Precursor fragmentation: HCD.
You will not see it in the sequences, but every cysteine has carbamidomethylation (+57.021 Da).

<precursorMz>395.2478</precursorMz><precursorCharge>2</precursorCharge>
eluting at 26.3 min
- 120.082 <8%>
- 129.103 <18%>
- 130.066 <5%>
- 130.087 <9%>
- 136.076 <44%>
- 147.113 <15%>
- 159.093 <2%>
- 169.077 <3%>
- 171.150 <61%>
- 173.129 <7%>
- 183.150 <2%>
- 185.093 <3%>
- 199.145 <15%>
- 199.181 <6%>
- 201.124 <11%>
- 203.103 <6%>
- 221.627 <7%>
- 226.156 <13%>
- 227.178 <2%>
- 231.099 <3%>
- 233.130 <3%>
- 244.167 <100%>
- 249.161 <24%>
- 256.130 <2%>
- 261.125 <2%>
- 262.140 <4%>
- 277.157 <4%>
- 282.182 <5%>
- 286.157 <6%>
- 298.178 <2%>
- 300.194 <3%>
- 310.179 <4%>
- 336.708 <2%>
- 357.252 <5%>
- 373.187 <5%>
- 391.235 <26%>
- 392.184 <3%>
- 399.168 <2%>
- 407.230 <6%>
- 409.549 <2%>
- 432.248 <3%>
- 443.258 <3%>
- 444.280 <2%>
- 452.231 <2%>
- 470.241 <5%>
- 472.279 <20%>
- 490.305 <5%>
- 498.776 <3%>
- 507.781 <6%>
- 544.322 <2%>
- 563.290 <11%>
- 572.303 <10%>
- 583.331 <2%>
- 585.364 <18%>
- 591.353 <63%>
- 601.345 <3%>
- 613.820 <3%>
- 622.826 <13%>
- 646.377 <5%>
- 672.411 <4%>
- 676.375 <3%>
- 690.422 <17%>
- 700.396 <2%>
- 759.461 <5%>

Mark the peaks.
| m/z | ion |
|---|---|
| 147.113 | y1 |
| 244.167 | y2 |
| 391.235 | y3 |
| 490.305 | y4 |
| 591.353 | y5 |
| 690.422 | y6 |
| 199.145 | b2 |
| 300.194 | b3 |
| 129.103 | y1-H2O |
| 130.087 | y1-NH3 |
| 226.156 | y2-H2O |
| 672.411 | y6-H2O |
| 336.708 | y6-H2O++ |
| 282.182 | b3-H2O |
| 171.150 | a2 |
| 173.129 | int VT-CO |
| 201.124 | int VT |
| 120.082 | immonium F |

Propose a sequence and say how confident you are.
VVTVFPK
Estimated confidence: secure

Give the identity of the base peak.
The identity of the m/z 244.167 peak is y2: the last 2 residues (PK), charge 1+.

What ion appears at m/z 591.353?
At m/z 591.353 the ion is y5, which denotes the last 5 residues (TVFPK), charge 1+.

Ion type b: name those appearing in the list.
b2 and b3.